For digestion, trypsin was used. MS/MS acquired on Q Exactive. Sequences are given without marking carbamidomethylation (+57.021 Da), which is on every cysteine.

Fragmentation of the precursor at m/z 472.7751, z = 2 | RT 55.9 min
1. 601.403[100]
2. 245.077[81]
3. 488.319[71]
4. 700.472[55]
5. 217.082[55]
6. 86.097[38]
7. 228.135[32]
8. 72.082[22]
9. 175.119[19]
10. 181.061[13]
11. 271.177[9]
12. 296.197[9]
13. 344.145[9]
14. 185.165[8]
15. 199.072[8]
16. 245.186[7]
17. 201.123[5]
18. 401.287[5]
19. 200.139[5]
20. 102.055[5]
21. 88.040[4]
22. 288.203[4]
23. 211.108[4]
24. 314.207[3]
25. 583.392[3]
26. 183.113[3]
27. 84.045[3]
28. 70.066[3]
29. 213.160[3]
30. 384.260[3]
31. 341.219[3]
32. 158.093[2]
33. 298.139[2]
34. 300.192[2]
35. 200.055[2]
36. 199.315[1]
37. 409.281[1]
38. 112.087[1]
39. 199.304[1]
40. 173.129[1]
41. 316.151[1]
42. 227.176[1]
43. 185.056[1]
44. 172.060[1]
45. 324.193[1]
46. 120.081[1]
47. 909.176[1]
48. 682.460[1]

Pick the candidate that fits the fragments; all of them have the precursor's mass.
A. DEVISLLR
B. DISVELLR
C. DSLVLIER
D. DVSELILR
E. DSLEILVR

Choice A, DEVISLLR. Matched b and y ions: 8 for A, 4 for B, 2 for C, 3 for D and 2 for E.

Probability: 0.99
Peaks accounted for: imm(V) at 72.08; imm(E-H2O) at 84.05; imm(L/I) at 86.10; a1 at 88.04; imm(E) at 102.06; imm(R-NH3) at 112.09; y1-NH3 at 158.09; internal-IS-CO at 173.13; y1 at 175.12; internal-IS-H2O at 183.11; internal-VI-CO at 185.17; internal-IS at 201.12; internal-VI at 213.16; a2 at 217.08; internal-LL at 227.18; b2 at 245.08; y2-NH3 at 271.18; y2 at 288.20; internal-ISL-H2O at 296.20; internal-VIS at 300.19; internal-ISL at 314.21; a3 at 316.15; b3 at 344.15; y3-NH3 at 384.26; y3 at 401.29; y4 at 488.32; y5-H2O at 583.39; y5 at 601.40; y6-H2O at 682.46; y6 at 700.47